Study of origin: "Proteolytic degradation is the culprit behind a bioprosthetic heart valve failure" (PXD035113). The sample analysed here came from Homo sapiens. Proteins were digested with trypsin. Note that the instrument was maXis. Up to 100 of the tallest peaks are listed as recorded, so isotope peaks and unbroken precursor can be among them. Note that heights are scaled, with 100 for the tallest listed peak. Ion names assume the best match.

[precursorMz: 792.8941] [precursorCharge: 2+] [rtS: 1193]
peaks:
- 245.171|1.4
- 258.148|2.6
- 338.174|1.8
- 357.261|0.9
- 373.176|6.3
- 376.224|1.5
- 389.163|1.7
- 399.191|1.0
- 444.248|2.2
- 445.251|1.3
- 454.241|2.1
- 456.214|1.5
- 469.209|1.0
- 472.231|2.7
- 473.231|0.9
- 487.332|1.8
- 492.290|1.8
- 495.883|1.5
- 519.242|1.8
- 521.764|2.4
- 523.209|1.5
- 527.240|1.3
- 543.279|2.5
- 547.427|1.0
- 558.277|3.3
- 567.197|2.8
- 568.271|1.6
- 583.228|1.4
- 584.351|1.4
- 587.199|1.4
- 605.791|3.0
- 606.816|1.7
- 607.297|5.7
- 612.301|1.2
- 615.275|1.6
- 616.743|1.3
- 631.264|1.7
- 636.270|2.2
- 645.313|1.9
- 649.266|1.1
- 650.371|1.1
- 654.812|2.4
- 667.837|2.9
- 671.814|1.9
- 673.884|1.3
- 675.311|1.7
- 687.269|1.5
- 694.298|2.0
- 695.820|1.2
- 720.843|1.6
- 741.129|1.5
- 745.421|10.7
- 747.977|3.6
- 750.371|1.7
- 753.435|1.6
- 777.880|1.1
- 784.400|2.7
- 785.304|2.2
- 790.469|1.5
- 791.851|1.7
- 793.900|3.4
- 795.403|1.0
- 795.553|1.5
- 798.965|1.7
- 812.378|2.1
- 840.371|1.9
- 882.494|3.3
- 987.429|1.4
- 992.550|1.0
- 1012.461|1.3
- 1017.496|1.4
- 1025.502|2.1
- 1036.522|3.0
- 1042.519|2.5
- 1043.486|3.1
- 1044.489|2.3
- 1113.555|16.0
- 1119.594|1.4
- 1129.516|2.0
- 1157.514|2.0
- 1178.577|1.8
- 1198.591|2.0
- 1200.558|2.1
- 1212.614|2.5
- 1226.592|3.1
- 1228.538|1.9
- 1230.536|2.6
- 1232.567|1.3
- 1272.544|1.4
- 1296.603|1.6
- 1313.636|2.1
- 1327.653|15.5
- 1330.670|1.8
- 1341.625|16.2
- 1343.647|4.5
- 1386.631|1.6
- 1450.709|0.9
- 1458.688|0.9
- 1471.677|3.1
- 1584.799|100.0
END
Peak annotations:
| m/z | ion |
|---|---|
| 258.148 | b2 |
| 373.176 | b3 |
| 444.248 | a4 |
| 445.251 | a4 iso1 |
| 469.209 | b8++ |
| 472.231 | b4 |
| 473.231 | b4 iso1 |
| 521.764 | y9++ |
| 543.279 | b5 |
| 606.816 | y11++ |
| 745.421 | y7 |
| 784.400 | p-NH3++ |
| 812.378 | a7 |
| 840.371 | b7 |
| 882.494 | y8 |
| 1025.502 | y9-NH3 |
| 1042.519 | y9 |
| 1113.555 | y10 |
| 1129.516 | a10 |
| 1157.514 | b10 |
| 1200.558 | a11 |
| 1212.614 | y11 |
| 1228.538 | b11 |
| 1313.636 | a12 |
| 1327.653 | y12 |
| 1341.625 | b12 |
| 1584.799 | p |
Leading candidate: [Carbamidomethyl]-SIDVAC[Carbamidomethyl]HPGYALPK, 65%
Measured neutral mass: 1583.774 Da